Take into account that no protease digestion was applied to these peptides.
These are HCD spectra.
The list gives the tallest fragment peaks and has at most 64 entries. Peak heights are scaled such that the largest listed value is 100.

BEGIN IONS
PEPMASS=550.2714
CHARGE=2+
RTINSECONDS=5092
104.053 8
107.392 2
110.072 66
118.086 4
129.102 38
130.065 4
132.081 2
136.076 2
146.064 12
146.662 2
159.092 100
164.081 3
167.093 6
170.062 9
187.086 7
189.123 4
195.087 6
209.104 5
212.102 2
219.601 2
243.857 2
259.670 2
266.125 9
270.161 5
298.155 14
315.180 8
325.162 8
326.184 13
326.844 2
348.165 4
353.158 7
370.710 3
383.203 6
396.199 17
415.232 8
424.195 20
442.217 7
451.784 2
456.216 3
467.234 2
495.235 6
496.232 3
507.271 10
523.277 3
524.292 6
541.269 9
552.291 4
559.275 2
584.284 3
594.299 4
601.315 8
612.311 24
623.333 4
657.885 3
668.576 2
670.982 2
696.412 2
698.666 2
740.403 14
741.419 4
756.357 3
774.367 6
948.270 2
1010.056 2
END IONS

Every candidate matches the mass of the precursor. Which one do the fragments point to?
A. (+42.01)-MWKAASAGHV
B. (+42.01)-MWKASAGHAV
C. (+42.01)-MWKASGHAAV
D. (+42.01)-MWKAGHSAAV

Selected: B, (+42.01)-MWKASAGHAV. b and y ion matches: 7 for A, 11 for B, 8 for C and 8 for D.

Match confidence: very strong, 99%
What each peak is:
ion	m/z
imm(M)	104.053
imm(H)	110.072
y1	118.086
a1	146.064
imm(W)	159.092
internal-GH-CO	167.093
y2	189.123
internal-GH	195.087
internal-HA	209.104
internal-AGH	266.125
internal-WK	315.180
y3	326.184
internal-SAGH	353.158
y8++	370.710
y4	383.203
b8++	456.216
y6	541.269
b4	559.275
y7-H2O	594.299
y7	612.311
y8	740.403
b7-H2O	756.357
b7	774.367